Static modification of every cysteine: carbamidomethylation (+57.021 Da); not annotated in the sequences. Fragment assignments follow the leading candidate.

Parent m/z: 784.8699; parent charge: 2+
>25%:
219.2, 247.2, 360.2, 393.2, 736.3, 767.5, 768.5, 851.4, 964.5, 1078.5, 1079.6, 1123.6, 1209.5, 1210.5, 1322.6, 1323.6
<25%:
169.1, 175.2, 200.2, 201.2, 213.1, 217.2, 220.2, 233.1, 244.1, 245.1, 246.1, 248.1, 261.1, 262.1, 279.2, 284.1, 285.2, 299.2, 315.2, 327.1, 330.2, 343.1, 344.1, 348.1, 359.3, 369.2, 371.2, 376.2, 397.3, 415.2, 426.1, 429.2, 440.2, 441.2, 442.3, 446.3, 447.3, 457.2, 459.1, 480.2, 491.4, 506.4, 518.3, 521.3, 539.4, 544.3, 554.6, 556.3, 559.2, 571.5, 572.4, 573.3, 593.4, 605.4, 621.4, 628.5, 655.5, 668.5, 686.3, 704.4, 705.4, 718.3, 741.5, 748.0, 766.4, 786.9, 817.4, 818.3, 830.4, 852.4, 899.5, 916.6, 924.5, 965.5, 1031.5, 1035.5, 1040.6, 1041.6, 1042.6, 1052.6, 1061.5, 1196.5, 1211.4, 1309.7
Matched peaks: 262.1 is y2 | 393.2 is y3 | 506.4 is y4 | 621.4 is y5 | 736.3 is y6 | 851.4 is y7 | 964.5 is y8 | 1078.5 is y9 | 1209.5 is y10 | 1322.6 is y11 | 247.2 is b2 | 360.2 is b3 | 491.4 is b4 | 605.4 is b5 | 244.1 is y2-H2O | 245.1 is y2-NH3 | 1061.5 is y9-NH3 | 219.2 is a2 | 718.3 is y6-H2O or b6 | 852.4 is y7 iso1 | 965.5 is y8 iso1 | 1079.6 is y9 iso1 | 1210.5 is y10 iso1 | 1323.6 is y11 iso1
Likeliest peptide: FVLMNLDDDIMDK
Probability: 0.99
Not ruled out: nothing close
Modifications: none; Molecular formula: C68H109N15O23S2; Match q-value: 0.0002; Measured neutral mass: 1567.725 Da

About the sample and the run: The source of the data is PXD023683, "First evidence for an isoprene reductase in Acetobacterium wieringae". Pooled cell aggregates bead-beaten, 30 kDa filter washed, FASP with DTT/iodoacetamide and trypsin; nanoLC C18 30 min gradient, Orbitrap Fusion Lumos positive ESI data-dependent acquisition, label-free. enzyme=trypsin. Instrument = Orbitrap Fusion Lumos; fragmentation = HCD. Fragments were measured at unit resolution, so match them within 0.5 m/z.